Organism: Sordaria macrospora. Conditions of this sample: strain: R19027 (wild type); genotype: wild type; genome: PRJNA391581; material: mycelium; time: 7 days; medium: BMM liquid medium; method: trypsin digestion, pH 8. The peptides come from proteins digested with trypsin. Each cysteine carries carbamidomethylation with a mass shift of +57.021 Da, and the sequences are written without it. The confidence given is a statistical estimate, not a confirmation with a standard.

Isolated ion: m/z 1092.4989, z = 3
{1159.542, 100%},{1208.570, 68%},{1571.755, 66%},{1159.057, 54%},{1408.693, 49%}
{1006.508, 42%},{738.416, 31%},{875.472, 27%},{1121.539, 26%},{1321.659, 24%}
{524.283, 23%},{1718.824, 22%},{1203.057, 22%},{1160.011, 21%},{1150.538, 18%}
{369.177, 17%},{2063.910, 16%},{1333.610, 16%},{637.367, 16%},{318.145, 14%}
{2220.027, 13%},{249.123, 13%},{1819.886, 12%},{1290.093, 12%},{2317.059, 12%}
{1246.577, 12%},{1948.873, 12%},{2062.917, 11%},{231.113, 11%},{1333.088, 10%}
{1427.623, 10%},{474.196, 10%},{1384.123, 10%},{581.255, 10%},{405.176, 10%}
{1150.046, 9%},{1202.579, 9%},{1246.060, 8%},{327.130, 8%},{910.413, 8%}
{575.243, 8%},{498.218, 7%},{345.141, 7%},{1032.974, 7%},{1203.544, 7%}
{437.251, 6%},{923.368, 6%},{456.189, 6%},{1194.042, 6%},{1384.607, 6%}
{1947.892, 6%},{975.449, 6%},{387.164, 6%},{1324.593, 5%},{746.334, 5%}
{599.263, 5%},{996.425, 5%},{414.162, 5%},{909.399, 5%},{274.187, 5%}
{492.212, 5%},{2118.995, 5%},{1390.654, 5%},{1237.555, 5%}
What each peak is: y2 = 274.187 | y3 = 437.251 | y4 = 524.283 | y5 = 637.367 | y6 = 738.416 | y7 = 875.472 | y8 = 1006.508 | y9 = 1121.539 | y10 = 1208.570 | y11 = 1321.659 | y12 = 1408.693 | y13 = 1571.755 | y14 = 1718.824 | y15 = 1819.886 | y17 = 2063.910 | y19 = 2220.027 | y20 = 2317.059 | y20^2 = 1159.057 | y22^2 = 1246.060 | y24^2 = 1333.088 | b2 = 249.123 | y20-H2O^2 = 1150.046 | y20-NH3^2 = 1150.538 | y21-NH3^2 = 1194.042 | y22-NH3^2 = 1237.555 | y24-NH3^2 = 1324.593 | b2-H2O = 231.113 | b3-H2O = 318.145 | b4-H2O = 405.176 | b5-H2O = 492.212 | internal PGVD = 369.177 | internal PGVDE = 498.218 | internal PGVDET = 599.263
Best hit: FTSSSTSSSSPGVDETFYSLSDMHTLSYVR, 99%
Modifications: none
Chemical formula: C141H211N35O53S
Mass error: +4.2 ppm
Matched intensity: 64%
Bonds covered: 20 of 29
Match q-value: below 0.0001
Protein match: Uncharacterized protein (SMACR_03655, A0A8S8ZZW3)
Measured neutral mass: 3274.475 Da